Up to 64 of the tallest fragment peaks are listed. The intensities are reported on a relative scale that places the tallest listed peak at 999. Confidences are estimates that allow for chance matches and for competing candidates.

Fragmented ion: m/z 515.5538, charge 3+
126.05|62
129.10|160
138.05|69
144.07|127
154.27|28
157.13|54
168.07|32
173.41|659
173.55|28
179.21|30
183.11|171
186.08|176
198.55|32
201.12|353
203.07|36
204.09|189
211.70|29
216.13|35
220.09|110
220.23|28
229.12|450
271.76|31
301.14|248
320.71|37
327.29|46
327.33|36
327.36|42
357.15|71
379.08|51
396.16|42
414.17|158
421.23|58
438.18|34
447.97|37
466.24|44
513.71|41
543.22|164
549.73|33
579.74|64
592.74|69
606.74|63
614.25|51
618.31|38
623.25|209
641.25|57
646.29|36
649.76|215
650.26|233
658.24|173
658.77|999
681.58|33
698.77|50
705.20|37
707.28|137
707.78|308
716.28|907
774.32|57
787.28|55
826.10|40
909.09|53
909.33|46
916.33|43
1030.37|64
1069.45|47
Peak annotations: y2 at 220.09, y3 at 357.15, y4 at 414.17, y5 at 543.22, y6 at 658.24, y7 at 787.28, y8 at 916.33, y9 at 1030.37, y10++ at 579.74, y11++ at 623.25, y12++ at 658.77, y13++ at 716.28, b2 at 229.12, y2-NH3 at 203.07, y4-H2O at 396.16, y11-H2O++ at 614.25, y12-H2O++ at 649.76, y12-NH3++ at 650.26, y13-H2O++ at 707.28, y13-NH3++ at 707.78, a2 at 201.12, SK internal at 216.13
Match: IDASKNEEDEGHSN
Assignment confidence: 0.99
Modifications: none | Calculated monoisotopic mass: 1543.6387 Da | Backbone bonds with an ion: 12 of 13 | Protein: Heterogeneous nuclear ribonucleoprotein D0 (HNRNPD, Q14103) | Neutral mass: 1543.640 Da | Specificity: one end was not made by the enzyme | Stretches of unproven order: S13-N14

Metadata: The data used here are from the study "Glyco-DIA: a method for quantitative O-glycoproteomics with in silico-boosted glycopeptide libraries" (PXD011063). This sample is of Homo sapiens origin. Proteolysis was carried out with trypsin. Fragmentation was carried out by HCD, with Orbitrap Fusion as the instrument.